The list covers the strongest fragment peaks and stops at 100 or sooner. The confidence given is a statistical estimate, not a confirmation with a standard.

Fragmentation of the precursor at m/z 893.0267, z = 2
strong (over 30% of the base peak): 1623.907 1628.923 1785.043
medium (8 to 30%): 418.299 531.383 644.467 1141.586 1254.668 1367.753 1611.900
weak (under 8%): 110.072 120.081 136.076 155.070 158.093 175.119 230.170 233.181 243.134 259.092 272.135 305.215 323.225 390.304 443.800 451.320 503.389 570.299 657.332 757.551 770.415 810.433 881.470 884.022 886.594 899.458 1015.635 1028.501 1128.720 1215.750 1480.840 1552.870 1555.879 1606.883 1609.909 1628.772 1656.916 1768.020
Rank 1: [TMTpro]-LLLLEELSLAD[Dehydrated]NR
Match confidence: highly likely
Calculated monoisotopic mass: 1784.0368 Da
Explained intensity: 57%
Order not shown by the fragments: L9-N12
Peak annotations: 175.12 is y1+, 570.30 is y5+, 657.33 is y6+, 770.42 is y7+, 899.46 is y8+, 1028.50 is y9+, 1141.59 is y10+, 1254.67 is y11+, 1367.75 is y12+, 418.30 is b1+, 531.38 is b2+, 644.47 is b3+, 757.55 is b4+, 886.59 is b5+, 1015.64 is b6+, 1128.72 is b7+, 1215.75 is b8+, 158.09 is y1-NH3+, 272.14 is y2-NH3+, 390.30 is a1+, 503.39 is a2+, 884.02 is prec-H2O++, 1785.04 is prec+, 305.22 is tag ion

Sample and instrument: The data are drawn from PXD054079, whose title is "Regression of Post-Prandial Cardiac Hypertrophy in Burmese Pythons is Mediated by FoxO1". The biological material was derived from Python bivittatus. Recorded for this sample: material: heart ventricle tissue; mixed: pooled feeding timepoints (TMT multiplex). The digesting enzyme was trypsin. Instrument: Q Exactive HF-X. Peaks come from MaxQuant's processed lists, in which most multiply charged fragments are given as 1+.